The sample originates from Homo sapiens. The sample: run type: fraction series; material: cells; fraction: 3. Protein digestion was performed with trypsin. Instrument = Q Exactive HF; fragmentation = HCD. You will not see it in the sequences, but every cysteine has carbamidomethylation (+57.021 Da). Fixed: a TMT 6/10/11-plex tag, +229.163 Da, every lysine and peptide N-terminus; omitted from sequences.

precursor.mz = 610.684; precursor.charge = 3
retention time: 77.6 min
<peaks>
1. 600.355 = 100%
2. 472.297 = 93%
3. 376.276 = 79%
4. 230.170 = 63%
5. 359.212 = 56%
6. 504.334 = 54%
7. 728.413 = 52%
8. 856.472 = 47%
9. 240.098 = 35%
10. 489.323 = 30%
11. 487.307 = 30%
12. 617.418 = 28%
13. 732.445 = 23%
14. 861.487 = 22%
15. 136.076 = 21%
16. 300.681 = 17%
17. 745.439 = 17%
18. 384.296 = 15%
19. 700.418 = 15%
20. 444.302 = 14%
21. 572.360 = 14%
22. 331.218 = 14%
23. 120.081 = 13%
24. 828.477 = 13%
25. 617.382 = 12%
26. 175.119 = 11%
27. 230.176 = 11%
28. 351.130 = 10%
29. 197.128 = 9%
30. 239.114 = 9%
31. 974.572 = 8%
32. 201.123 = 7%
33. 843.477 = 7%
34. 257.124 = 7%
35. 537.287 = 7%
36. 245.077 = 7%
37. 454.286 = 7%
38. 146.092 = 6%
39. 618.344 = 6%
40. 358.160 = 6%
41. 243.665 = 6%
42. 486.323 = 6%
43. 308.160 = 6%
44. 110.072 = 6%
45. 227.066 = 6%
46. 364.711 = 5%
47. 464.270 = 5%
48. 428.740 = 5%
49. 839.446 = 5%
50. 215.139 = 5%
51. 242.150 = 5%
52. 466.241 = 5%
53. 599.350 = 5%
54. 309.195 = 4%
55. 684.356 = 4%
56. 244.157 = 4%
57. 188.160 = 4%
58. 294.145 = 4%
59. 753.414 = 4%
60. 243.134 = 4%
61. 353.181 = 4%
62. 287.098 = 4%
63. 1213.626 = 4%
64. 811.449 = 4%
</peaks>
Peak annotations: 376.276: y1 +K, 504.334: y2 +Q, 617.418: y3 +L, 732.445: y4 +D, 861.487: y5 +E, 974.572: y6 +I, 359.212: b1 +E, 472.297: b2 +L, 600.355: b3 +Q, 728.413: b4 +Q, 856.472: b5 +Q, 1213.626: b8 +IED, 486.323: y2-18, 487.307: y2-17, 244.157: y2-17(2+), 843.477: y5-18, 454.286: b2-18, 839.446: b5-17, 331.218: a1, 444.302: a2, 572.360: a3, 700.418: a4, 828.477: a5, 215.139: int. IE-28, 227.066: int. ED-18, 242.150: int. LQ, 243.134: int. IE, 245.077: int. ED, 257.124: int. QQ, 358.160: int. IED, 230.170: tag ion
Interpretation: ELQQQIEDLQK [99%]
Formula: C74[13C]8H138N18[15N]2O26
Monoisotopic mass: 1829.0300 Da
Intensity explained: 72%
Cleavages seen: 10 of 10
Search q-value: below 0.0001
Protein match: Protein Hook homolog 1 (HOOK1, Q9UJC3)
Protein positions: 519-529
Measured neutral mass: 1829.030 Da
Order taken from the database: none